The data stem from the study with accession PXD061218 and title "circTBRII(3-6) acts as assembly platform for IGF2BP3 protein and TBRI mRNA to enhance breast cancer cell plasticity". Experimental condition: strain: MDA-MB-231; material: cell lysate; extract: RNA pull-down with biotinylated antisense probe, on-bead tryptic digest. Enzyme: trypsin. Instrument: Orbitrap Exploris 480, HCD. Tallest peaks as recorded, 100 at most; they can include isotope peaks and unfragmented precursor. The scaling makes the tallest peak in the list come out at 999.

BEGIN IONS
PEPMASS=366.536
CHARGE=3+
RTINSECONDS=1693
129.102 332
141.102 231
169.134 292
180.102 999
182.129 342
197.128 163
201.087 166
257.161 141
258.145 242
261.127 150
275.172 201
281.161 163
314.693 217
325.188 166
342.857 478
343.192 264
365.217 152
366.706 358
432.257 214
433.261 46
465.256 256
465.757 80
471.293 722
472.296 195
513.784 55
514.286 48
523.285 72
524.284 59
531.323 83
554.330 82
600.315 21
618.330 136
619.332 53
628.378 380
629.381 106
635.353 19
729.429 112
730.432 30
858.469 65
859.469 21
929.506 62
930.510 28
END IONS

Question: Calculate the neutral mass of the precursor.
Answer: Computed: 1096.586 Da. Method: (m/z − 1.00728) × 3.

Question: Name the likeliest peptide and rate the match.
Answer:
#1 APAETPVKER (prob. 99%)

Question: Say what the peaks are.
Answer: 432.257 y(3); 531.323 y(4); 628.378 y(5); 314.693 y(5)(2+); 729.429 y(6); 858.469 y(7); 929.506 y(8); 465.256 y(8)(2+); 513.784 y(9)(2+); 342.857 y(9)(3+); 257.161 y(4)-H2O(2+); 141.102 a(2); 343.192 y(9)(3+) isotope; 433.261 y(3) isotope; 465.757 y(8)(2+) isotope; 514.286 y(9)(2+) isotope; 629.381 y(5) isotope; 730.432 y(6) isotope; 859.469 y(7) isotope; 930.510 y(8) isotope